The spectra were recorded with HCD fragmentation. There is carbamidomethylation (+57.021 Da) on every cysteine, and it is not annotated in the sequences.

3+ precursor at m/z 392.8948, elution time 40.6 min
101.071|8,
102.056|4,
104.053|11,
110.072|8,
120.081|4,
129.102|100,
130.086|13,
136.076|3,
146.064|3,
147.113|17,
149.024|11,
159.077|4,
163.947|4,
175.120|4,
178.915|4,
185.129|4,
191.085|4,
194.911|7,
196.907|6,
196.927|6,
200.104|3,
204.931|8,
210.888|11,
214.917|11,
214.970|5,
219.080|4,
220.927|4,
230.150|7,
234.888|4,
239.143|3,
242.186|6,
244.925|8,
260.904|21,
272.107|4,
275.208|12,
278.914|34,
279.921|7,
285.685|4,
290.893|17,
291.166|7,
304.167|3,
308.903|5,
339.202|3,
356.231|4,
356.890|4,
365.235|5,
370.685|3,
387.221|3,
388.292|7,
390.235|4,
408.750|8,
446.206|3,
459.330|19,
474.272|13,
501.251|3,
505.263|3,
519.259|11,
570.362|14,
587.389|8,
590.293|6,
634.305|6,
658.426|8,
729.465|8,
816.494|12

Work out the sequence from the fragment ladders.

With m/z 392.8948 and charge 3+, the precursor has a neutral mass of 1175.663 Da.

The y ions, taken from the C-terminus, build up from water plus a proton (19.018):
y1 147.113: +128.095 = K
y2 275.208: +128.095 = K
y3 388.292: +113.084 = L/I
y4 459.330: +71.038 = A
y5 587.389: +128.059 = Q
y6 658.426: +71.037 = A
y7 729.465: +71.039 = A
y8 816.494: +87.029 = S
Beyond the last y ion, up to the whole peptide (MH+): 360.18 = a stretch that the mass alone does not identify

For the b series, read from the N-terminus and start from a proton (1.007):
b2 230.150: +229.143 = possibly K + T
b? 519.259: +289.109 = a stretch that the mass alone does not identify
b? 590.293: +71.034 = A

b 230.150 plus y 816.494 differs from the neutral mass plus two protons by 131.03 = M

Reading, N- to C-terminus: (229.143 Da)MSAAQALKK (unresolved stretches are given as masses). L is written for L/I.

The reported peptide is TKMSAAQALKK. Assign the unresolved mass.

- TK: calculated 229.143, observed 229.143
Total: 1175.670 Da calculated, 1175.663 Da from the precursor.

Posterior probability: 0.90
Peak assignments:
101.071 → immonium Q
104.053 → immonium M
129.102 → y(1)-H2O
130.086 → y(1)-NH3
147.113 → y(1)
230.150 → b(2)
275.208 → y(2)
285.685 → y(5)-NH3 2+
365.235 → y(7) 2+
387.221 → p-NH3 3+
388.292 → y(3)
408.750 → y(8) 2+
459.330 → y(4)
474.272 → y(9) 2+
501.251 → b(5)-H2O
519.259 → b(5)
570.362 → y(5)-NH3
587.389 → y(5)
590.293 → b(6)
658.426 → y(6)
729.465 → y(7)
816.494 → y(8)